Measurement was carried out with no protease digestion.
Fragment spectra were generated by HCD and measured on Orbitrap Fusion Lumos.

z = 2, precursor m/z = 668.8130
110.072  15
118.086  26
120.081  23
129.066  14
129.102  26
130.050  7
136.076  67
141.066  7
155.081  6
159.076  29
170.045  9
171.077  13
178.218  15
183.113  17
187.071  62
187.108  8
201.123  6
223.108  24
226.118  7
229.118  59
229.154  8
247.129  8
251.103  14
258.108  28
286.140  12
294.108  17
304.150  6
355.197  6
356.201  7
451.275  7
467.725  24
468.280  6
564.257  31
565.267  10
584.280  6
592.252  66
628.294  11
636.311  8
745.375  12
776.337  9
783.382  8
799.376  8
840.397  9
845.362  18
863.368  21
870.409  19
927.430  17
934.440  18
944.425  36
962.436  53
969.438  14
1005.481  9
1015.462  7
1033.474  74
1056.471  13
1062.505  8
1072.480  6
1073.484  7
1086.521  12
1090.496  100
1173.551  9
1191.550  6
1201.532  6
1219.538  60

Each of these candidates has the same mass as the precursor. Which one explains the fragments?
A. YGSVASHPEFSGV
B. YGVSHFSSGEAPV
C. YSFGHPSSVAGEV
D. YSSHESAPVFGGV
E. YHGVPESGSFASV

The answer is YSFGHPSSVAGEV, option C. Ion matches (b and y): 5 for A, 3 for B, 14 for C, 5 for D and 3 for E.

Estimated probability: 0.99
Fragment matches:
imm H 110.07
y1 118.09
imm F 120.08
internal-AG 129.07
imm Y 136.08
internal-GE-CO 159.08
internal-GE 187.07
internal-SV 187.11
a2 223.11
y2-H2O 229.12
y2 247.13
b2 251.10
internal-AGE 258.11
y3-H2O 286.14
y3 304.15
a5 564.26
b5 592.25
y8 745.38
b7 776.34
b8-H2O 845.36
b8 863.37
a9 934.44
b9-H2O 944.43
b9 962.44
a10 1005.48
b10-H2O 1015.46
b10 1033.47
a11 1062.51
b11-H2O 1072.48
b11-H2O isotope 1073.48
y11 1086.52
b11 1090.50
y12 1173.55
a12 1191.55
b12-H2O 1201.53
b12 1219.54